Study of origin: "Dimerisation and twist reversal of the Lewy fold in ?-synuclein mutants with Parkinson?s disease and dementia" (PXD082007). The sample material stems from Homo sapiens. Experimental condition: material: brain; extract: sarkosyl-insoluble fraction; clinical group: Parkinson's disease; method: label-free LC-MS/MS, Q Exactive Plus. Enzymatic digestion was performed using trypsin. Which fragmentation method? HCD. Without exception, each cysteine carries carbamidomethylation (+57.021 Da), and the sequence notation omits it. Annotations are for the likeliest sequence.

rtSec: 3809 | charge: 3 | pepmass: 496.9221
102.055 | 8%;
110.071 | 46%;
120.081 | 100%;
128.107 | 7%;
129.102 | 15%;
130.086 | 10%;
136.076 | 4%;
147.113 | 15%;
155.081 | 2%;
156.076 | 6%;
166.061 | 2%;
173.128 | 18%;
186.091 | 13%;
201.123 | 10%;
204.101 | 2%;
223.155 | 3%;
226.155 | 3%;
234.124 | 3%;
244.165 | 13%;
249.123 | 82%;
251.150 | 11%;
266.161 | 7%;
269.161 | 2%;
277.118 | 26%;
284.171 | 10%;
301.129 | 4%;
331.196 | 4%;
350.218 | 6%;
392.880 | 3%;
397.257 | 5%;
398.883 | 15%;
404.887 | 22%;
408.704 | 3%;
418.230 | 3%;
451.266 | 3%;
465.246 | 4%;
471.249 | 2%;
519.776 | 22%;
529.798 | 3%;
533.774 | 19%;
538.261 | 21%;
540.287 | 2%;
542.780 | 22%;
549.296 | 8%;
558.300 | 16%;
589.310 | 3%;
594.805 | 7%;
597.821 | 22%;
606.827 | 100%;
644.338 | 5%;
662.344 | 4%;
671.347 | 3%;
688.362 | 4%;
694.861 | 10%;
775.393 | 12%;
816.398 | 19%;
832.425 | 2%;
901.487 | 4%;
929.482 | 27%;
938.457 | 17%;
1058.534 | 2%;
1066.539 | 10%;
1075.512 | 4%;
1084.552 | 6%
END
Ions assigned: y1 147.113 | y2 284.171 | y3 397.257 | y9(2+) 558.300 | y10(2+) 606.827 | y10(3+) 404.887 | y11(2+) 671.347 | b2 277.118 | b7 816.398 | b7(2+) 408.704 | y1-18 129.102 | y1-17 130.086 | y2-18 266.161 | y9-18(2+) 549.296 | y10-18(2+) 597.821 | y11-18(2+) 662.344 | a2 249.123 | int(PG) 155.081 | int(LH-28) 223.155 | int(LH) 251.150 | int(PGTQR) 540.287 | imm. E 102.055 | imm. H 110.071 | imm. F 120.081
Match: FEPGTQRFELHK
Conf.: 99%
Molecular formula: C68H101N19O19
Calculated monoisotopic mass: 1487.7521 Da
Precursor mass error: -5.1 ppm
Matched intensity: 62%
Observed mass: 1487.744 Da
Order taken from the database: G4-R7, F8-E9
Apparently also in the isolation window: VTVLHYSGNVSSPK, charge 3, m/z 496.60; its peaks: b2 201.123 | y2 244.165 | y3 331.196 | y4 418.230 | y7 688.362 | y8 775.393 | y9 938.457 | y10 1075.512